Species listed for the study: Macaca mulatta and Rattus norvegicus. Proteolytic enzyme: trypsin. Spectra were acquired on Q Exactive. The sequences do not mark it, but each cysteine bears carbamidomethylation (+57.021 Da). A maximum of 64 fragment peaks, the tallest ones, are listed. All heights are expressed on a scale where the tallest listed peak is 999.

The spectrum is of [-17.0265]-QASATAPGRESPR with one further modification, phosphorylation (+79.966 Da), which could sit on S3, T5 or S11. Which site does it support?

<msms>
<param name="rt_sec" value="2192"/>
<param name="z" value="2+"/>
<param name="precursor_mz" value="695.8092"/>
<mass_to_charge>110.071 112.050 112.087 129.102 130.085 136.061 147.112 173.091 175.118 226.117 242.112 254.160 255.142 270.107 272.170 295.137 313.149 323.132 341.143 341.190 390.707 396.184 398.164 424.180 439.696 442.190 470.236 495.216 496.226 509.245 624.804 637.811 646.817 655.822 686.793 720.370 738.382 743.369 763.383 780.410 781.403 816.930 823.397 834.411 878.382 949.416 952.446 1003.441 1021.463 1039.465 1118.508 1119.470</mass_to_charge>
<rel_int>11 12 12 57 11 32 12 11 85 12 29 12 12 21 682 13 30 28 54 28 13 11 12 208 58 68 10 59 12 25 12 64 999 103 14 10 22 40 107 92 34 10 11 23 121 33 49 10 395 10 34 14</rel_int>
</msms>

[-17.0265]-QASATAPGRES[+79.9663]PR, modified at S11. Ion(s) y7^2 at 439.696, b5 at 442.190 and y7 at 878.382: match for S11, no match for T5. The ion evidence from y7^2 at 439.696, b5 at 442.190 and y7 at 878.382 matches a modified S11 and not a modification on S3.

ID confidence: 99%
Peak labels: 646.817 -> precursor-98^2, 272.170 -> y2, 1021.463 -> b11-98, 424.180 -> b5-18, 878.382 -> y7, 780.410 -> y7-98, 175.118 -> y1, 442.190 -> b5, 495.216 -> b6-18, 439.696 -> y7^2, 341.143 -> b4, 952.446 -> b10, 1118.508 -> b12-98, 949.416 -> y8, 313.149 -> a4, 242.112 -> a3, 341.190 -> y3-98, 323.132 -> b4-18, 270.107 -> b3, 686.793 -> precursor-18^2, 390.707 -> y7-98^2, 254.160 -> y2-18, 255.142 -> y2-17, 226.117 -> internal APG, 112.087 -> imm(R-17), 173.091 -> internal AT, 823.397 -> b9, 470.236 -> y4-98